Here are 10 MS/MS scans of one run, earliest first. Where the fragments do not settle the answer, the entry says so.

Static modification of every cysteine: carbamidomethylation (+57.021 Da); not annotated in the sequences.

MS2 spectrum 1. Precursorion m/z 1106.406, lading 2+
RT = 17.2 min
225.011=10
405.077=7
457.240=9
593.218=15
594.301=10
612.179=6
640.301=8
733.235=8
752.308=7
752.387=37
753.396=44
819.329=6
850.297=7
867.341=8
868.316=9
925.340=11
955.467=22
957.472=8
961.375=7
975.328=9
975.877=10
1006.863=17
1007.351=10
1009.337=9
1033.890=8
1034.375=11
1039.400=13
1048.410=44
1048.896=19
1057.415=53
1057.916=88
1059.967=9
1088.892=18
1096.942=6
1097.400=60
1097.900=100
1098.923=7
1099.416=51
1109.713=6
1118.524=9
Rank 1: EAYNDSSDEESSS(+79.97)HHGPGVQ, very low, 25%; else EAYNDSSDEESS(+79.97)SHHGPGVQ, very low, 15%; else EAYNDSSDEES(+79.97)SSHHGPGVQ, very low, 10%; else other, low, 50%
Localization is not certain.
Observed mass: 2210.797 Da
Ion assignments (best match): 1097.900 = prec-NH3++ | 1057.916 = prec-H3PO4++ 13C | 1097.400 = prec-H2O++ | 1057.415 = prec-H3PO4++ | 593.218 = b5 | 594.301 = y6 | 457.240 = y5 | 975.328 = b18-NH3++

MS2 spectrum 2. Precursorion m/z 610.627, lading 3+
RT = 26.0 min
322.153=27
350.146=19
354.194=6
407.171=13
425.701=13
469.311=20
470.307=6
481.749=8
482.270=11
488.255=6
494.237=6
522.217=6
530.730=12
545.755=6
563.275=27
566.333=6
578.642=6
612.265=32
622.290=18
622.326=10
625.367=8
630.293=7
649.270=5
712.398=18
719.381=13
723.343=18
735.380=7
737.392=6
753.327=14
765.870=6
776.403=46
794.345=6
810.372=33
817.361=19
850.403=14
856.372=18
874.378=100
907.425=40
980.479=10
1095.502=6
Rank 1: LGEHGQLDGLSSS(+79.97)PPKK, fairly high, 90%; else LGEHGQLDGLSS(+79.97)SPPKK, very low, 10%
Localization is not certain.
Observed mass: 1828.859 Da | Specificity: one end was not made by the enzyme
Ion assignments (best match): 907.425 = b9 | 810.372 = y7 | 469.311 = y4 | 723.343 = y6 | 712.398 = y7-H3PO4 | 622.290 = b6 | 850.403 = b8 | 425.701 = b8++ | 980.479 = y9 | 625.367 = y6-H3PO4 | 735.380 = b7 | 1095.502 = y10 | 494.237 = b5 | 545.755 = b11-NH3++ | 765.870 = y14++

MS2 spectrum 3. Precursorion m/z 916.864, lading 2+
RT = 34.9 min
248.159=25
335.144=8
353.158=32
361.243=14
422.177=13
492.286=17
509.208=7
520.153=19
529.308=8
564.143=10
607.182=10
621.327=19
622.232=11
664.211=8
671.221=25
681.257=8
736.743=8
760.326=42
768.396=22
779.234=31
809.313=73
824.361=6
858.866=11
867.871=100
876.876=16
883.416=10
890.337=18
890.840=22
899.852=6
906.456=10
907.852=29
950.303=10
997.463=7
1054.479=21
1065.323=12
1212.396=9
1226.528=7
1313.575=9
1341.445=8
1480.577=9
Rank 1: SQHSS(+79.97)GN(+0.98)GNDFEMITK, fairly high, 90%
Observed mass: 1831.713 Da
Ion assignments: 867.871 = prec-H3PO4++ | 809.313 = y14++ | 760.326 = y14-H3PO4++ | 353.158 = b3 | 779.234 = b7 | 907.852 = prec-H2O++ | 248.159 = y2 | 671.221 = b12++ | 768.396 = y6 | 1054.479 = y9 | 520.153 = QHSS(+79.97) internal | 621.327 = y5 | 492.286 = y4 | 361.243 = y3 | 422.177 = b4-H2O | 1065.323 = b10 | 622.232 = b12-H3PO4++ | 883.416 = y7 | 950.303 = b9 | 607.182 = b5 | 1212.396 = b11 | 1480.577 = y13 | 335.144 = b3-H2O | 736.743 = b13++ | 664.211 = b6 | 681.257 = b7-H3PO4 | 1341.445 = b12 | 509.208 = b5-H3PO4 | 997.463 = y8 | 1226.528 = y11 | 824.361 = y15-H3PO4++

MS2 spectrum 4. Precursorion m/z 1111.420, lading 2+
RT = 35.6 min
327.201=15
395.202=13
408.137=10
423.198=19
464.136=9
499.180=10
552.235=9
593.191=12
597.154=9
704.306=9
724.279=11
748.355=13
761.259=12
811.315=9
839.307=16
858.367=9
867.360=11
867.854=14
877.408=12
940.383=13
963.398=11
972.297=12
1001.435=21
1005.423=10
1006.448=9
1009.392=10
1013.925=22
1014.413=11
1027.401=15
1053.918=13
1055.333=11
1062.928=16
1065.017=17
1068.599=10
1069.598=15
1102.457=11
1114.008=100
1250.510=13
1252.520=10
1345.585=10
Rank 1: DLGHPVEEEDELES(+79.97)GDQED, fairly high, 90%
Observed mass: 2220.825 Da | Specificity: one end was not made by the enzyme
Ion assignments: 423.198 = b4 | 867.854 = b16-H3PO4++ 13C | 1250.510 = b11 | 395.202 = a4 | 748.355 = b7 | 1053.918 = y18++ | 761.259 = y7-H3PO4 | 877.408 = b8 | 867.360 = b16-H3PO4++ | 1345.585 = b12-H2O | 552.235 = b10-H2O++ | 1006.448 = b9

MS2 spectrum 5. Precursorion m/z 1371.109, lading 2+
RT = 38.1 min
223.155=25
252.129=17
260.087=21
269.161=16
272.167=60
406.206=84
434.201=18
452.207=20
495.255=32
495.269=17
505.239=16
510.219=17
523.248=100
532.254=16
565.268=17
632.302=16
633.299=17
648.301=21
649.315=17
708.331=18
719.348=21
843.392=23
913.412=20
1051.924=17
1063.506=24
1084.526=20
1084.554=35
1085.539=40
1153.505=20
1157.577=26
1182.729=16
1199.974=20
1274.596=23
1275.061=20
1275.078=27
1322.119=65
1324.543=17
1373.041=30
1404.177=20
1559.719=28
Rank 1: PGPAEAPSPTASPSGDAS(+79.97)PPATAPYDPR, low, 55%; else other, low, 45%
Observed mass: 2740.203 Da
Ion assignments: 523.248 = b6 | 1322.119 = prec-H3PO4++ | 272.167 = y2 | 1084.554 = y10 | 495.255 = a6 | 1559.719 = b18-H3PO4 | 1063.506 = b12 | 260.087 = SGD internal | 452.207 = b5 | 434.201 = b5-H2O | 252.129 = b3 | 505.239 = b6-H2O | 532.254 = y4-H2O

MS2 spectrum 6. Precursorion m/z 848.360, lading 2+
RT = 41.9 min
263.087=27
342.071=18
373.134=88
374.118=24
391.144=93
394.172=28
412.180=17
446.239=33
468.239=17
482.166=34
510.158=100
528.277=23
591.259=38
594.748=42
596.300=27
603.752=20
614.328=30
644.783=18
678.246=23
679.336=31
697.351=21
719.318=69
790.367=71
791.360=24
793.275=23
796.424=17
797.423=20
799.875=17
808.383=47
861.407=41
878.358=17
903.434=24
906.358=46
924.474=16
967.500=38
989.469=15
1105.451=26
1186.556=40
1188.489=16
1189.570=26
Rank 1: SSS(+79.97)PAPADIAQTVQED, medium, 75%; else SS(+79.97)SPAPADIAQTVQED, very low, 15%
Localization is not certain.
Observed mass: 1694.705 Da
Ion assignments (best match): 510.158 = b5 | 391.144 = y3 | 373.134 = y3-H2O | 719.318 = y6 | 808.383 = b9-H3PO4 | 906.358 = b9 | 1186.556 = y11 | 591.259 = y5 | 482.166 = a5 | 263.087 = y2 | 596.300 = PADIAQ internal | 1105.451 = b11 | 374.118 = y3-NH3 | 903.434 = y8 | 678.246 = b7 | 793.275 = b8 | 342.071 = b3 | 412.180 = b5-H3PO4 | 878.358 = a9 | 1188.489 = b12-H2O

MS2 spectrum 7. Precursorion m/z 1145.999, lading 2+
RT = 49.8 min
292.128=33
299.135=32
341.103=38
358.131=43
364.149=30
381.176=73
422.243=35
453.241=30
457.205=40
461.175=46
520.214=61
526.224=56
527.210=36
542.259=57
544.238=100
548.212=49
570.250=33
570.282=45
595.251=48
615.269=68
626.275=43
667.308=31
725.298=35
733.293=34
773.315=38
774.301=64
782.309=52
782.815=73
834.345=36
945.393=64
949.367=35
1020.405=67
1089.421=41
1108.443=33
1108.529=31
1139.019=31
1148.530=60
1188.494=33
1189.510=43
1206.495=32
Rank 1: S(+79.97)PSPVANTDASVNQDIAYYQA, low, 45%; else SPS(+79.97)PVANTDASVNQDIAYYQA, low, 45%
Localization is not certain.
Observed mass: 2289.983 Da
Ion assignments (best match): 544.238 = y4 | 381.176 = y3 | 1020.405 = b10 | 520.214 = a5 | 548.212 = b5 | 1089.421 = b11-H2O | 457.205 = VNQD internal | 527.210 = y4-NH3 | 834.345 = b8 | 949.367 = b9 | 733.293 = b7 | 1188.494 = b12-H2O | 1206.495 = b12 | 1108.529 = b12-H3PO4 | 364.149 = y3-NH3

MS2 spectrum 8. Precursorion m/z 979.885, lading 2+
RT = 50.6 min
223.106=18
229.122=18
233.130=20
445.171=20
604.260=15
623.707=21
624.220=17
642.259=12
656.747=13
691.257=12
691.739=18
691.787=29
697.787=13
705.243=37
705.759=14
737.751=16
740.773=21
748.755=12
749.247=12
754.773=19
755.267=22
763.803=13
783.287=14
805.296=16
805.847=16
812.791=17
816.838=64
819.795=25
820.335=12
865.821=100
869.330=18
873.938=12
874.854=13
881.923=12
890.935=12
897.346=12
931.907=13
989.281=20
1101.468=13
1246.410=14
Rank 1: LDPYDSS(+79.97)EDDKEYVGF, very low, 30%; else LDPYDS(+79.97)SEDDKEYVGF, very low, 30%; else other, low, 40%
Localization is not certain.
Observed mass: 1957.755 Da
Ion assignments (best match): 865.821 = y14++ | 816.838 = y14-H3PO4++ | 223.106 = y2 | 229.122 = b2 | 604.260 = b5 | 1101.468 = y9 | 897.346 = b15++

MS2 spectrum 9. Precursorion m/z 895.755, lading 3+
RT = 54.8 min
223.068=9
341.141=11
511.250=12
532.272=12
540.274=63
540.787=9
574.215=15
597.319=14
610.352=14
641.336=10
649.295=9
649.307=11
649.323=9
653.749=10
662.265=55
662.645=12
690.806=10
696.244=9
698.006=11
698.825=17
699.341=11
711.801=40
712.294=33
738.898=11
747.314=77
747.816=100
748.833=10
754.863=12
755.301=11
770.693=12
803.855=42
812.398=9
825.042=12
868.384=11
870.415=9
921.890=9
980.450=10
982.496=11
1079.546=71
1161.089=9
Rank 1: RGPLTSGS(+79.97)DEENVALPLGDNVLTHN, low, 40%; else RGPLTS(+79.97)GSDEENVALPLGDNVLTHN, very low, 30%; else RGPLT(+79.97)SGSDEENVALPLGDNVLTHN, very low, 15%; else other, very low, 15%
Localization is not certain.
Observed mass: 2684.243 Da
Ion assignments (best match): 747.816 = b14++ 13C | 747.314 = b14++ | 1079.546 = y10 | 540.274 = y10++ | 662.265 = b12++ | 803.855 = b15++ | 711.801 = b13++ | 754.863 = b15-H3PO4++ | 982.496 = y9 | 738.898 = y14++ | 653.749 = b12-NH3++ | 812.398 = y7

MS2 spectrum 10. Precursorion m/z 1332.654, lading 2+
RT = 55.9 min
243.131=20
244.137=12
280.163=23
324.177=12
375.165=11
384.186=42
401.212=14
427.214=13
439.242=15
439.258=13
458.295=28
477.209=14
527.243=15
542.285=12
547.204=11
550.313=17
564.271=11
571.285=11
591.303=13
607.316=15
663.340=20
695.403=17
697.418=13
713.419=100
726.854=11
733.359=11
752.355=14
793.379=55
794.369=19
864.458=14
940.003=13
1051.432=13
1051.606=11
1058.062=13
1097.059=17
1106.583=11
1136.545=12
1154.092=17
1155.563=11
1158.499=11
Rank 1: no confident match
Observed mass: 2663.293 Da

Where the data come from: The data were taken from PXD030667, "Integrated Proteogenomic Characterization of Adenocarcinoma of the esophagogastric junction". Species of origin: Homo sapiens. Proteolysis: trypsin. Spectra were acquired on autoflex.